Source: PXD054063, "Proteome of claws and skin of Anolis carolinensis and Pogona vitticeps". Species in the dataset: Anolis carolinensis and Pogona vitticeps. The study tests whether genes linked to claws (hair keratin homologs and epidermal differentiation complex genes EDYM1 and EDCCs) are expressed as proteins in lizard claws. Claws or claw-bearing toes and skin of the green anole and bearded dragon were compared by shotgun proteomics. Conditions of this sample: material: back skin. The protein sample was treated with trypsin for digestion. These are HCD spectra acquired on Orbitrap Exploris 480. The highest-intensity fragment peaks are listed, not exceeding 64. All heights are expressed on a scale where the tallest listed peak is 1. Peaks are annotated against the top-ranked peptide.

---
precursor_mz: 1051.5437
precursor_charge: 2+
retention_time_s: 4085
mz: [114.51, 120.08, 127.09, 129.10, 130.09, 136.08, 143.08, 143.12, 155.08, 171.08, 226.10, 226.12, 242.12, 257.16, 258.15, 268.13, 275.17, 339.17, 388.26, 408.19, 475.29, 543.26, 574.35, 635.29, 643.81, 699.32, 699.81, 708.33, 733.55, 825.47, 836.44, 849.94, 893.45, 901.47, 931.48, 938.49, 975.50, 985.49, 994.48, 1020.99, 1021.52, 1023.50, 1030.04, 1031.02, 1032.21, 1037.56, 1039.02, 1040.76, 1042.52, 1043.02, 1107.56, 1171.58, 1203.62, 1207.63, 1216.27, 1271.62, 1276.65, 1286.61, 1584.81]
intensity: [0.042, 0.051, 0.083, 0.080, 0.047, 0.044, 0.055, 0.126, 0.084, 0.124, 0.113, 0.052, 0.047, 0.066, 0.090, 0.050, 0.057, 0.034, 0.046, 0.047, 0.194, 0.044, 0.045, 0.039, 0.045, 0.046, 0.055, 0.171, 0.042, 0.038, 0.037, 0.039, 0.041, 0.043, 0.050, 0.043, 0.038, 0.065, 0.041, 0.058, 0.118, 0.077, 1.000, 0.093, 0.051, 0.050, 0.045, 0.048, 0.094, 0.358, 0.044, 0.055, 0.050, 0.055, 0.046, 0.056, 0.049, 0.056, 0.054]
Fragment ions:
* 1043.02 = precursor-17(2+)
* 475.29 = y4
* 708.33 = b12(2+)
* 1042.52 = b9
* 258.15 = y2-17
* 129.10 = y1-18
* 257.16 = y2-18
* 275.17 = y2
* 1286.61 = b11
* 1171.58 = b10
* 699.81 = b12-17(2+)
* 143.08 = b2
* 130.09 = y1-17
* 388.26 = y3
* 699.32 = b12-18(2+)
* 643.81 = b11(2+)
* 574.35 = y5
* 543.26 = b5
* 849.94 = y14-17(2+)
* 635.29 = b11-17(2+)
Interpretation: AAEDRSK[Carbamyl]QLEDELVSLQK, probability 50%
Measured neutral mass: 2101.073 Da